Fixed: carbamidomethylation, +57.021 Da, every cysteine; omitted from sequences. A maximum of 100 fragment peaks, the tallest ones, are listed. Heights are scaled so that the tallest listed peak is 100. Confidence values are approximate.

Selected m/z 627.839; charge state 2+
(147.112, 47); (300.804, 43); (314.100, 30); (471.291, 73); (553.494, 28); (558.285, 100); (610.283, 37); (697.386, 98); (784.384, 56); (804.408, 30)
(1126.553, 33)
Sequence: KGSAVDPEPQVK
Posterior probability: 0.90
Mods: none
Monoisotopic mass: 1253.6616 Da
Taxon: Rattus norvegicus
Neutral mass: 1253.663 Da
Peak identities: y(1)+ 147.112; y(4)+ 471.291; y(6)+ 697.386; b(6)+ 558.285; b(8)+ 784.384

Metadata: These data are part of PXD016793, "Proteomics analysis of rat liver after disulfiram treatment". Derived from Rattus norvegicus. The sample: strain: Sprague-Dawley; material: liver; treatment: none (standard diet alone); dose: 0 mg/kg body weight; medium: standard diet; time: 12 weeks. Digestion protease: trypsin. Acquisition details: instrument Q Exactive, fragmentation HCD.